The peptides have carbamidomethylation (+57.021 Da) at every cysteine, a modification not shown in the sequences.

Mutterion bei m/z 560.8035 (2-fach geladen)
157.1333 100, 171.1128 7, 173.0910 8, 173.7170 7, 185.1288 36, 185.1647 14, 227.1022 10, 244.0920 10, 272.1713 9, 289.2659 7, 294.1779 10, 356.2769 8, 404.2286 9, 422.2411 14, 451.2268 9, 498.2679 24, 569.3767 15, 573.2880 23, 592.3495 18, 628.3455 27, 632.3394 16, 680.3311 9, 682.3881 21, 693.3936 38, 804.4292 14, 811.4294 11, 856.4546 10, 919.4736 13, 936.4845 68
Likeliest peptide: AIDQTGIQFK (0.99)
Mods: none; Monoisotopic mass: 1119.5924 Da; Error: +0.0 ppm; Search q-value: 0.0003; Taxon: Aquifex aeolicus; Observed mass: 1119.592 Da
Peak annotations: 157.13 a2 | 171.11 GI internal | 185.13 b2 | 244.09 DQ internal | 294.18 y2 | 404.23 y3-H2O | 422.24 y3 | 592.35 y5 | 693.39 y6 | 804.43 y7-NH3 | 936.48 y8

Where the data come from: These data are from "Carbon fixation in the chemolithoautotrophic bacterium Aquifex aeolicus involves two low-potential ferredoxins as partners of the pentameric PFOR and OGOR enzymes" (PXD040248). Derived from Aquifex aeolicus. Sample details: strain: VF5; material: cells; medium: SME mineral medium with H2/CO2 and thiosulfate; time: late exponential phase; extract: soluble fraction. The digest was prepared with trypsin. Setup: Q Exactive, HCD.